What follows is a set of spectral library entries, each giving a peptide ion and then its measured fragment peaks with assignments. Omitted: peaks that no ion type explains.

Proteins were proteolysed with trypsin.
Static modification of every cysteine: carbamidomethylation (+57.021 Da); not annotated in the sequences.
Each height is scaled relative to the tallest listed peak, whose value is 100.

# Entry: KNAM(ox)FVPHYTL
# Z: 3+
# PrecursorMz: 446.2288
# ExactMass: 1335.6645
m/e                RelativeIntensity  Ion
========================================================
110.071            44                 immonium H
120.081            100                immonium F
132.102            19                 y1
136.076            17                 immonium Y
226.118            5                  b2-NH3
231.112            8                  b4²⁺
243.145            6                  b2
296.171            5                  b3-H2O
297.155            4                  b3-NH3
314.181            12                 b3
333.121            6                  int. NAM(ox)
397.219            29                 b4-CH4SO
398.182            11                 int. PHY
461.217            15                 b4
499.228            4                  int. PHYT
533.272            6                  y4
544.287            9                  b5-CH4SO
580.290            6                  a5
608.285            15                 b5
630.323            10                 y5
Match probability: 0.99

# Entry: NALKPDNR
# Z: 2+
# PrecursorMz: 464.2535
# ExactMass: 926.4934
m/e                RelativeIntensity  Ion
========================================================
112.087            6                  immonium R-NH3
158.092            53                 a2
169.060            7                  b2-NH3
175.119            24                 y1
186.087            47                 b2
213.087            5                  int. PD
230.077            2                  int. DN
242.186            7                  int. LK
251.124            2                  y4²⁺
272.135            17                 y2-NH3
281.161            4                  b3-H2O
282.144            7                  b3-NH3
289.161            100                y2
299.171            16                 b3
306.658            2                  y5-NH3²⁺
315.171            6                  y5²⁺
327.129            4                  int. PDN
341.182            2                  int. KPD
387.161            4                  y3-NH3
404.188            12                 y3
407.232            2                  y7²⁺
484.214            9                  y4-NH3
501.241            73                 y4
612.305            3                  y5-NH3
629.336            24                 y5
742.419            16                 y6
Match probability: 0.99